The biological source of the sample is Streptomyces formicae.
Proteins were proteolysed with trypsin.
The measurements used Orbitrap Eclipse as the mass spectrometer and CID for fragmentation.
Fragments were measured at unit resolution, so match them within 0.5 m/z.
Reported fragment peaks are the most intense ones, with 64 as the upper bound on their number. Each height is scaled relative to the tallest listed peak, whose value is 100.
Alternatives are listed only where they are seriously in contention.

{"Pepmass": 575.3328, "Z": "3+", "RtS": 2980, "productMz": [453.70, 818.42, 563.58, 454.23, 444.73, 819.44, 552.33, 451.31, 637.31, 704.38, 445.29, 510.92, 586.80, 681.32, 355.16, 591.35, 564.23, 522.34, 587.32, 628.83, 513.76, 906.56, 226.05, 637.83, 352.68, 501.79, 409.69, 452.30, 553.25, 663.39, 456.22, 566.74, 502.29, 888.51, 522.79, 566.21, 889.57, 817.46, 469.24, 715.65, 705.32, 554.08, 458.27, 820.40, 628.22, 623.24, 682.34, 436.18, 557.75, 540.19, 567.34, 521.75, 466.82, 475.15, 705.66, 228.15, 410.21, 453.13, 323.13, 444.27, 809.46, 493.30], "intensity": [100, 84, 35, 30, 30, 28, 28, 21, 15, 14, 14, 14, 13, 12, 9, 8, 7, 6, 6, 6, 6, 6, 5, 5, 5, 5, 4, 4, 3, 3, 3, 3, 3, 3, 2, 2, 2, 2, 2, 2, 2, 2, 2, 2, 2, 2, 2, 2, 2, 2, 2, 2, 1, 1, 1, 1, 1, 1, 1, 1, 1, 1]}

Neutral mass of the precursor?
The value is 1722.977 Da, the product of (m/z − 1.00728) and 3.

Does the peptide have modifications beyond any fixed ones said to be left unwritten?
Yes. The peptide carries the following: a TMTpro tag on the N-terminus and a TMTpro tag on K10.

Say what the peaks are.
- y1 +K(tmtpro), 451.31
- y2 +T, 552.33
- y3 +E, 681.32
- y5 +PQ, 906.56
- y5++, 453.70
- y6++ +N, 510.92
- b3 +(tmtpro)-SQA, 591.35
- b4 +L, 704.38
- b5 +N, 818.42
- b5++, 409.69
- b7++ +PQ, 522.34
- b8++ +E, 586.80
- b9++ +T, 637.31
- y3-H2O, 663.39
- y5-H2O, 888.51
- y5-H2O++, 444.73
- y6-H2O++, 501.79
- y1 isotope, 452.30
- y2 isotope, 553.25
- y3 isotope, 682.34
- b4 isotope, 705.32
- b5 isotope, 819.44

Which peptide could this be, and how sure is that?
(tmtpro)-SQALNPQETK(tmtpro)
Estimated confidence: 0.99

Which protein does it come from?
HigA protein (Antitoxin to HigB) (KY5_4548c, A0A291QDH5), residues 255 to 264.

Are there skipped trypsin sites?
Zero missed sites.